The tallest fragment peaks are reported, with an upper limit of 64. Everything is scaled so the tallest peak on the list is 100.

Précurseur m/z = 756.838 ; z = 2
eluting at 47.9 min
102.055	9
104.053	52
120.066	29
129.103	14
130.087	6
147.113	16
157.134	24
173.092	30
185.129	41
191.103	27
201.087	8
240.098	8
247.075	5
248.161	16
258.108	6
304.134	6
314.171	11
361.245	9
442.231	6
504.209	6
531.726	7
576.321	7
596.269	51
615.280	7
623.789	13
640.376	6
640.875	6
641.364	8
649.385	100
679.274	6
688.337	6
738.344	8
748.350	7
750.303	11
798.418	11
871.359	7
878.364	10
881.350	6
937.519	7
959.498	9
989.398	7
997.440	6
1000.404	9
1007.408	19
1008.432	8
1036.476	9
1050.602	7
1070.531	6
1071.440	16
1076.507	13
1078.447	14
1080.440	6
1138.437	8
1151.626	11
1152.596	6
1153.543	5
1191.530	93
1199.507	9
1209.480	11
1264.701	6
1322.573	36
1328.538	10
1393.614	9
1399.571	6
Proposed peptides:
- LAEQAERYDDMAT	0.99
Molecular formula: C62H97N17O25S
Calculated monoisotopic mass: 1511.6562 Da
Matched intensity: 56%
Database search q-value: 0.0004
Protein: 14-3-3 protein theta (Ywhaq, P68254)
Location: 12-24
Protein's organism: Mus musculus
Observed mass: 1511.661 Da
Termini: one end was not made by the enzyme
Annotation:
- b10, 1191.530
- immonium M, 104.053
- b10++, 596.269
- b2, 185.129
- b11, 1322.573
- y2-H2O, 173.092
- y1, 120.066
- y2, 191.103
- a2, 157.134
- y9, 1071.440
- b9, 1076.507
- b3, 314.171
- b7, 798.418
- y11, 1328.538
- y10, 1199.507
- y8, 1000.404
- y1-H2O, 102.055
- b12, 1393.614
- int. EQ-H2O, 240.098
- int. AE, 201.087
- y7, 871.359
- y3-H2O, 304.134
- int. EQ, 258.108
- y12, 1399.571
- b4, 442.231
- int. DM, 247.075

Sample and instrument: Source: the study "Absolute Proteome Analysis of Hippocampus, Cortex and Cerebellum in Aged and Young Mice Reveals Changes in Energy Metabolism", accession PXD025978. Sample: Mus musculus. Label-free total protein approach proteomics comparing young (1 month) and aged (22 month) mouse brains. Hippocampus, frontal cortex and cerebellum from five animals per age group were analysed to assess age-related changes in energy metabolism and neurotransmission proteins. Conditions of this sample: strain: C57BL/10J; extract: SDS lysate, MED FASP LysC and trypsin digest. The proteins were cleaved with trypsin. Acquisition: HCD on Q Exactive HF.